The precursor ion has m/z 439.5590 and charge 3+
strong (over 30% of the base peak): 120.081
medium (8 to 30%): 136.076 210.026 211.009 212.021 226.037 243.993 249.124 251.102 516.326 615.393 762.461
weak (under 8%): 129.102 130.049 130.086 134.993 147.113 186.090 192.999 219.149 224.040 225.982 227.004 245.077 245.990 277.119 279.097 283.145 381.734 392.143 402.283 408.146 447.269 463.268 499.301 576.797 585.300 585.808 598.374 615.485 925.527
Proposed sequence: FEDYFVNRVK (prob. 0.99)
Molecular formula: C62H89N15O17
Mass error: -0.7 ppm
Intensity explained: 73%
Bond coverage: 8 of 9
Peak labels: [(120.081, "immonium F"), (129.102, "y1-18"), (130.086, "y1-17"), (136.076, "immonium Y"), (147.113, "y1"), (245.077, "ED internal"), (249.124, "a2"), (251.102, "DY-28 internal"), (277.119, "b2"), (279.097, "DY internal"), (381.734, "y6(2+)"), (392.143, "b3"), (402.283, "y3"), (463.268, "y7(2+)"), (499.301, "y4-17"), (516.326, "y4"), (585.300, "y9(2+)"), (598.374, "y5-17"), (615.393, "y5"), (762.461, "y6"), (925.527, "y7")]

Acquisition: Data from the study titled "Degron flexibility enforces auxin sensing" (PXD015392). In terms of species, the sample is from Arabidopsis thaliana. In vitro ubiquitylation reactions stopped with urea, reduced and alkylated (or not), trypsin digested, desalted; C18 nano-LC 120 min gradient on Q Exactive Plus, Top10 DDA HCD; GG/LRGG remnant search. The protease used was trypsin. The data come from Q Exactive Plus.